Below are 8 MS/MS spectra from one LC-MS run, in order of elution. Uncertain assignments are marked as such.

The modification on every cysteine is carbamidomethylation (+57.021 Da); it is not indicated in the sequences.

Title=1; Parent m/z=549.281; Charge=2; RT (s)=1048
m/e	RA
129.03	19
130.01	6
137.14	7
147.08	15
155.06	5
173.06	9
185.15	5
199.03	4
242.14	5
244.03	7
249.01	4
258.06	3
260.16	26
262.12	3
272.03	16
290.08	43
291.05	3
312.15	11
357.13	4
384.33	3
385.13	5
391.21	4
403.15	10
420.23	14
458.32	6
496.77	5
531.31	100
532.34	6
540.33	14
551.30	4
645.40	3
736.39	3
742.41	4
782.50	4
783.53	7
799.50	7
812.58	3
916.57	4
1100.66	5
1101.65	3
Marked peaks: y1 (185.15), y7 (645.40), y8 (742.41), y9 (799.50), y9-NH3 (782.50)
Sequence: QGLGPSGTSGAR(+10) (confidence 70%); or ESGEYAISIK picked at isotope +1 (confidence 15%); or anything else (confidence 15%)
More than one peptide fits the precursor and some of the fragments.

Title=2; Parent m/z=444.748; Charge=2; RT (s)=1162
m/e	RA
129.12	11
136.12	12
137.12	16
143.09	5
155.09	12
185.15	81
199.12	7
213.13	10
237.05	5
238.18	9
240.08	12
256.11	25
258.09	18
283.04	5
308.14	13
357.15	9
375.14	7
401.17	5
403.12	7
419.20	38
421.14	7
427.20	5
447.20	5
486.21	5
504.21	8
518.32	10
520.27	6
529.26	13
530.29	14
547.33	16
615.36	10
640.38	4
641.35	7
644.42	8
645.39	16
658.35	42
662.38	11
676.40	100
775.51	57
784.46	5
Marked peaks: y1 (155.09), y2 (256.11), y3 (419.20), y4 (547.33), y5 (676.40), y6 (775.51), b2 (213.13), y1-H2O (137.12), y2-H2O (238.18), y3-H2O (401.17), y4-H2O (529.26), y4-NH3 (530.29), b5-H2O (615.36), a2 (185.15), imm Y (136.12)
Sequence: LVEQYTK(+8) (confidence 99%)
Explained intensity: 64%
Protein's organism: Homo sapiens
Residues whose order the peaks leave open: none

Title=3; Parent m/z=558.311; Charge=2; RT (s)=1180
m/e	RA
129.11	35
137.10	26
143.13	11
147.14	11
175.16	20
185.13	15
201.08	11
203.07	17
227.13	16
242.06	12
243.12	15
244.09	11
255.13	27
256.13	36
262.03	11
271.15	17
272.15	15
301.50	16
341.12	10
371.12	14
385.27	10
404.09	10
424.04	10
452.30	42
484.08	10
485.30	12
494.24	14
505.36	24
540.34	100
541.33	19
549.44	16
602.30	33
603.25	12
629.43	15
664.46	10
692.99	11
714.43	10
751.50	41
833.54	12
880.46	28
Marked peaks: y1 (185.13), y2 (256.13), y4 (452.30), y7 (751.50), y8 (880.46), b6 (664.46)
Sequence: K(+8)VEPSDPVAR(+10) (confidence 99%)
Explained intensity: 22%
Protein's organism: Homo sapiens
Residues whose order the peaks leave open: K1-V2, P4-D6, P7-V8

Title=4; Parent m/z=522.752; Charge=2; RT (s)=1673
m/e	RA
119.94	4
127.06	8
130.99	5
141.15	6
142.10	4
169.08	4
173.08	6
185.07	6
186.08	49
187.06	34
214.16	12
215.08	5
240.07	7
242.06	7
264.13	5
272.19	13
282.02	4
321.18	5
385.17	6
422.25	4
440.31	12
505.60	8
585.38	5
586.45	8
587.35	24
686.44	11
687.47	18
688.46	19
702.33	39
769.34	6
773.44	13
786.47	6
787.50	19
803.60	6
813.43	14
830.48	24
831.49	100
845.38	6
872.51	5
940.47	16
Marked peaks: y1 (185.07), y4 (440.31), y5 (587.35), y6 (702.33), y7 (831.49), b2 (214.16), y2-H2O (264.13), y3-H2O (321.18), y4-H2O (422.25), y7-H2O (813.43), b6-H2O (688.46), a2 (186.08)
Sequence: NVEDFTGPR(+10) (confidence 99%)
Explained intensity: 53%
Protein's organism: Homo sapiens
Residues whose order the peaks leave open: N1-V2, T6-P8

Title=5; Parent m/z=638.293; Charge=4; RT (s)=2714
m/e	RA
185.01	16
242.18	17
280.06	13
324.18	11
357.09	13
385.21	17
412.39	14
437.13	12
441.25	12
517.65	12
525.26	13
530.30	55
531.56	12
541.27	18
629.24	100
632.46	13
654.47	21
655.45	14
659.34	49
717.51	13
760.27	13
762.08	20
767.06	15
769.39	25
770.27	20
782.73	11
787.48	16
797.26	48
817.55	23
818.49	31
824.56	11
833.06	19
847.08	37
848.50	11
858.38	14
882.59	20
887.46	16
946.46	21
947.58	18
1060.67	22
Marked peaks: y4 (530.30), y5 (659.34), y6 (787.48), y7 (858.38), y14+++ (517.65), b3 (437.13), b7 (887.46), b13++ (762.08), b14++ (797.26), b15++ (847.08), b16++ (882.59), b17++ (946.46), y6-H2O (769.39), y14-H2O++ (767.06), a2 (280.06)
Sequence: CFEK(+8)NEAIQAAHDAVAQEGQCR(+10) (confidence 90%)
Explained intensity: 43%
Protein's organism: Homo sapiens
Residues whose order the peaks leave open: C1-E3, K4-A7, Q9-D13, G19-R22

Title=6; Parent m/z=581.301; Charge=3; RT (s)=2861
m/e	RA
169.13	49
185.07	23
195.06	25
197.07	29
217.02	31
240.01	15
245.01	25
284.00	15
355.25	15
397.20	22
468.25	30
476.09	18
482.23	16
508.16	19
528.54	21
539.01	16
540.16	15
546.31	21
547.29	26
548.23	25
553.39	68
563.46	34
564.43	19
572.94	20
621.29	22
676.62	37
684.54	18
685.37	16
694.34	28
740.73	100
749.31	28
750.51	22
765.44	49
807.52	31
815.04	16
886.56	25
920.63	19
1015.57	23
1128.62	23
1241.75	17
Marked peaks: y1 (185.07), y5 (684.54), y7 (886.56), y8 (1015.57), y8++ (508.16), y9 (1128.62), y10 (1241.75), y10++ (621.29), y12++ (749.31), y13++ (815.04), b2 (245.01), y11-H2O++ (676.62), b3-H2O (355.25), a2 (217.02)
Sequence: LMQQLLESDK(+8)YAER(+10) (confidence 99%)
Explained intensity: 30%
Protein's organism: Homo sapiens
Residues whose order the peaks leave open: S8-D9, K10-E13

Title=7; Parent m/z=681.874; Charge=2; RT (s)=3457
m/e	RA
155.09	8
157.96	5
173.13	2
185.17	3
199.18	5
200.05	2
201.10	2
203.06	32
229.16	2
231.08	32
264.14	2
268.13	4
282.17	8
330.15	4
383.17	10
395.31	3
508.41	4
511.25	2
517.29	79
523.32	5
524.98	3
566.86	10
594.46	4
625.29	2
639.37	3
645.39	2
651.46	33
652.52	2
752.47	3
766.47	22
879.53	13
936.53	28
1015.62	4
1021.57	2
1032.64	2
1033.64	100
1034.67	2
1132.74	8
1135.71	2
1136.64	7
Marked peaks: y1 (185.17), y2 (282.17), y3 (395.31), y4 (523.32), y5 (594.46), y6 (651.46), y7 (766.47), y8 (879.53), y9 (936.53), y10 (1033.64), y10++ (517.29), y11 (1132.74), y11++ (566.86), b2 (231.08), b3 (330.15), y2-H2O (264.14), y10-H2O (1015.62), y10-H2O++ (508.41), a2 (203.06), y6 isotope (652.52), y10 isotope (1034.67)
Sequence: MVVPGLDGAQIPR(+10) (confidence 99%)
Explained intensity: 86%
Protein's organism: Homo sapiens
Residues whose order the peaks leave open: M1-V2

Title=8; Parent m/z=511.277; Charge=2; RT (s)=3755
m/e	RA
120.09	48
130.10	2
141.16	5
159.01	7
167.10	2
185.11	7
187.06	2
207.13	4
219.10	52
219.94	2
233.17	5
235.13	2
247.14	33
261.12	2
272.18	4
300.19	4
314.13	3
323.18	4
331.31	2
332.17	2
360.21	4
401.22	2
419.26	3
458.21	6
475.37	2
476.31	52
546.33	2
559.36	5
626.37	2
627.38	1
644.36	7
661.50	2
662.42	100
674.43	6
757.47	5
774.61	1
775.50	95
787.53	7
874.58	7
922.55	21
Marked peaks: y1 (185.11), y3 (419.26), y4 (476.31), y5 (662.42), y6 (775.50), y7 (922.55), b2 (247.14), b3 (360.21), b4 (546.33), y2-H2O (314.13), y3-H2O (401.22), y4-H2O (458.21), y5-H2O (644.36), y6-H2O (757.47), a2 (219.10), imm F (120.09), imm W (159.01)
Sequence: VFLWGSFR(+10) (confidence 99%)
Explained intensity: 86%
Protein's organism: Homo sapiens
Residues whose order the peaks leave open: S6-F7

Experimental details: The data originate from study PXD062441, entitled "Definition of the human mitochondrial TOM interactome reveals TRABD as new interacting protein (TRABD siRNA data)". Sample organism: Homo sapiens. Conditions of this sample: strain: HEK293 Flp-In T-REx; material: whole cell lysate; medium: SILAC DMEM high glucose with 10% dialyzed FBS; time: 72 h after siRNA transfection; silac mix: TRABD siRNA versus non-targeting siRNA. Enzyme: trypsin. Fragmentation: HCD; instrument: Orbitrap Ascend. Fragments were measured at unit resolution, so match them within 0.5 m/z.